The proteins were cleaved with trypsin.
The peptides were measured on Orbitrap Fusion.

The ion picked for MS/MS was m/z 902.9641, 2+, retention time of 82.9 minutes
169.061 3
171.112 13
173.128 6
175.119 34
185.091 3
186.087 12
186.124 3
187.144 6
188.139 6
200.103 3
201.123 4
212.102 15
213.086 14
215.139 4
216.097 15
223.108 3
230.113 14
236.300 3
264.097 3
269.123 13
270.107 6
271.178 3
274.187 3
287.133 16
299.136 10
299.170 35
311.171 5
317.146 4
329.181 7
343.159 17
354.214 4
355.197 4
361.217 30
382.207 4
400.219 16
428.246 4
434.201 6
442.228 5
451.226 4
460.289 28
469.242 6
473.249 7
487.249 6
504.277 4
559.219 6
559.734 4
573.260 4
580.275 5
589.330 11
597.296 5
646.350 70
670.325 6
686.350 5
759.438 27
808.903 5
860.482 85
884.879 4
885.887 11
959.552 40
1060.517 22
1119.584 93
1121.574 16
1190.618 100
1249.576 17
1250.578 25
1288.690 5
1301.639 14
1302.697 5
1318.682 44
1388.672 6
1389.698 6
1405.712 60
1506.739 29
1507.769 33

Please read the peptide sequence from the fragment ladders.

The precursor at m/z 902.9641, charge 2+, has a neutral mass of 1803.914 Da.

y series read C-terminus first; origin at water plus a proton (19.018):
y1 175.119: +156.101 = R
y2 274.187: +99.068 = V
y3 361.217: +87.030 = S
y4 460.289: +99.072 = V
y5 589.330: +129.041 = E
y6 646.350: +57.020 = G
y7 759.438: +113.088 = L/I
y8 860.482: +101.044 = T
y9 959.552: +99.070 = V
y10 1119.584: +160.032 = C(+57.02)
y11 1190.618: +71.034 = A
y12 1318.682: +128.064 = Q
y13 1405.712: +87.030 = S
From the last y ion to the intact peptide (MH+): 399.21 = residues left unassigned

With a proton (1.007) as the starting point, the b ladder from the N-terminus reads:
b2 171.112: +170.105 = a mass that would fit A + V, or G + L/I
b3 299.170: +128.058 = Q
b4 400.219: +101.049 = T
b5 487.249: +87.030 = S
b7 686.350: +199.101 = a mass that would fit A + Q

Partial sequence: [170.105 Da]QTSQAC[Carbamidomethyl]VTLGEVSVR. L is written for L/I.

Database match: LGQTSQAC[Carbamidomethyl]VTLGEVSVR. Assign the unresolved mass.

- LG: calculated 170.106, observed 170.105
Its calculated mass is 1803.915 Da, and the precursor gives 1803.914.

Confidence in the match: 99%
Identified fragments: 1190.618 y11, 1119.584 y10, 860.482 y8, 646.350 y6, 1405.712 y13, 1318.682 y12, 959.552 y9, 299.170 b3, 175.119 y1, 361.217 y3, 460.289 y4, 759.438 y7, 400.219 b4, 287.133 int(GQT), 216.097 int(SQ), 212.102 int(QT-H2O), 1301.639 y12-NH3, 230.113 int(QT), 269.123 int(GQT-H2O), 171.112 b2, 186.087 int(GQ), 589.330 y5, 299.136 int(QTS-H2O), 187.144 int(TL-CO), 469.242 b5-H2O, 173.128 int(VT-CO), 1388.672 y13-NH3, 487.249 b5, 686.350 b7, 808.903 y15-H2O²⁺, 597.296 b6-H2O, 317.146 int(QTS), 201.123 int(VT), 382.207 b4-H2O, 215.139 int(TL), 274.187 y2, 271.178 a3, 200.103 int(QA)